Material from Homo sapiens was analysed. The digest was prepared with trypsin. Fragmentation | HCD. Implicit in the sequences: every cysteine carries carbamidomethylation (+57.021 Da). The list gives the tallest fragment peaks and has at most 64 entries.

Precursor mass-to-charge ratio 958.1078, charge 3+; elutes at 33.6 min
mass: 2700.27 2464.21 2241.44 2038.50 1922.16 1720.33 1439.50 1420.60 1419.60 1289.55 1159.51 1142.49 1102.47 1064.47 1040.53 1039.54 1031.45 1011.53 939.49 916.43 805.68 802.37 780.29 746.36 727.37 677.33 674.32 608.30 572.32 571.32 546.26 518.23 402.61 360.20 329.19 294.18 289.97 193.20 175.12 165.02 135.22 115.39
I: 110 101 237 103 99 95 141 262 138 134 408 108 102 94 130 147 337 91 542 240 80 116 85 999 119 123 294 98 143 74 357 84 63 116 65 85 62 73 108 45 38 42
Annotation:
y1	175.12
internal PPV	294.18
y3	360.20
y5	546.26
internal PPVQGE	608.30
y7	674.32
b12^2	677.33
b6	746.36
y8	802.37
y9	916.43
a9	1011.53
y10	1031.45
b9	1039.54
y11	1102.47
y12-17	1142.49
y12	1159.51
y14	1419.60
y14 iso1	1420.60
Hits:
1. RPQYSNPPVQGEVMEGADNQGAGEQGR at M+1, highly likely
Chemical formula: C117H183N39O44S; Intensity explained: 60%; Taxon: Homo sapiens